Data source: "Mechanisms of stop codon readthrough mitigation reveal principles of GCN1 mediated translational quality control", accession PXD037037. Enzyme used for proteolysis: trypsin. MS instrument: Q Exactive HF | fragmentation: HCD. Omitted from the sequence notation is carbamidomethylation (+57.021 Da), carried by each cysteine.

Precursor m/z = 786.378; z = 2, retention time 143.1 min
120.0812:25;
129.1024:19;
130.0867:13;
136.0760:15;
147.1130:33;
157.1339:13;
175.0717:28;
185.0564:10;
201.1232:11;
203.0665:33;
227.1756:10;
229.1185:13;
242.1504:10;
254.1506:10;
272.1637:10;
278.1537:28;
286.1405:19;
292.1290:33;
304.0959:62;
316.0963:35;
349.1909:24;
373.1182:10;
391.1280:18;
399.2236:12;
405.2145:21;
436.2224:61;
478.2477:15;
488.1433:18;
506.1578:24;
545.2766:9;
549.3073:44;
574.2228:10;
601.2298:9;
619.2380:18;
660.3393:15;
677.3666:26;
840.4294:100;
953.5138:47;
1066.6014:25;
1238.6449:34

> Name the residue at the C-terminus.
Lysine, written K.

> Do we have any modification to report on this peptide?
No modification to report.

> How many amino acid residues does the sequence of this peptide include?
Peptide length = 14 residues.

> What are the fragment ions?
840.43 is y(7), 304.10 is int(MGD), 436.22 is y(4), 953.51 is y(8), 549.31 is y(5), 316.10 is b(3)-H2O, 1238.64 is y(11), 147.11 is y(1), 292.13 is int(YQ), 203.07 is b(2), 278.15 is y(2), 175.07 is a(2), 677.37 is y(6), 1066.60 is y(9), 506.16 is b(5), 349.19 is y(3), 405.21 is int(IYQ), 129.10 is y(1)-H2O, 286.14 is int(GDL), 391.13 is b(4), 488.14 is b(5)-H2O, 619.24 is b(6), 136.08 is immonium Y, 660.34 is y(6)-NH3, 130.09 is y(1)-NH3, 229.12 is int(DL), 399.22 is int(GDLI), 201.12 is int(LS), 185.06 is b(2)-H2O, 242.15 is int(QL), 373.12 is b(4)-H2O, 227.18 is int(LI), 601.23 is b(6)-H2O

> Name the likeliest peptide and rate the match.
#1 DSMGDLIYQLSAMK (0.99)